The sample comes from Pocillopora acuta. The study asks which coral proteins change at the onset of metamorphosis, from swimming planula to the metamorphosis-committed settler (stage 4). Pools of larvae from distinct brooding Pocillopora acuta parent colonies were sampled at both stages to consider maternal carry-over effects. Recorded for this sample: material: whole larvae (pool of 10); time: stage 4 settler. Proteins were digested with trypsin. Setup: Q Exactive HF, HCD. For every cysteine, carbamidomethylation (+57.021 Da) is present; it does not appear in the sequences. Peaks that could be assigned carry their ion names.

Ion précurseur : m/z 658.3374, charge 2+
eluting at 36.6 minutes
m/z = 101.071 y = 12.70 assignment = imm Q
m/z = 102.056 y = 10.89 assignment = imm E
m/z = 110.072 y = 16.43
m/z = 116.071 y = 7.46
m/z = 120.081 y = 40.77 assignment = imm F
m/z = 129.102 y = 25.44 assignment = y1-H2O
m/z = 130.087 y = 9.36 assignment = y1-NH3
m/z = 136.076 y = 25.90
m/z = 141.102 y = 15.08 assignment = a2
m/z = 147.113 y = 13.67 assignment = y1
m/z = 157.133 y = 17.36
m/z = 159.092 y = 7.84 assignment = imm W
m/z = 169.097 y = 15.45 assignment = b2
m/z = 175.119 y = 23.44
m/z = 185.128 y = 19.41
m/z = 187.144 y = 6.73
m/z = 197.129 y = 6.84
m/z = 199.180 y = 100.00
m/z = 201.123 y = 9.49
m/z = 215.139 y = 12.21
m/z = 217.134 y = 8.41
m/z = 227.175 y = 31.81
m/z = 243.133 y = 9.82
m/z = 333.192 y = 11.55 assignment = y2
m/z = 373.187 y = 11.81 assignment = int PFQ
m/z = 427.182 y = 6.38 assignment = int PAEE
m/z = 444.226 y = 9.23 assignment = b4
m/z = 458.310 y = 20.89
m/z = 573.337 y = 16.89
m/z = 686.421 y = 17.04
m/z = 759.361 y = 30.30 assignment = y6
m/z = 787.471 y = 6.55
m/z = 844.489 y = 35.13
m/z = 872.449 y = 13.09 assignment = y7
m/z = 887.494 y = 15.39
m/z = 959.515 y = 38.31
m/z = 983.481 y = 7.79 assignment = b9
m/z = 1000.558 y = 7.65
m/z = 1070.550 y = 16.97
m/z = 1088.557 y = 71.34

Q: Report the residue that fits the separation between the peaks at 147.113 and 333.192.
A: Observed difference: 186.079. Matching residue: tryptophan (W). Residue mass: 186.079.

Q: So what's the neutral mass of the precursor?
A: The value is 1314.660 Da, the product of (m/z − 1.00728) and 2.

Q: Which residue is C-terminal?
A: Lysine (K)

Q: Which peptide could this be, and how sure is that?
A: APFQLPAEEWK
Est. probability: 99%
Likely interfering peptide: LIEDGTLDALVR/2 at m/z 657.87, with 175.119 is y1; 227.175 is b2; 458.310 is y4; 573.337 is y5; 686.421 is y6; 787.471 is y7; 844.489 is y8; 959.515 is y9; 1088.557 is y10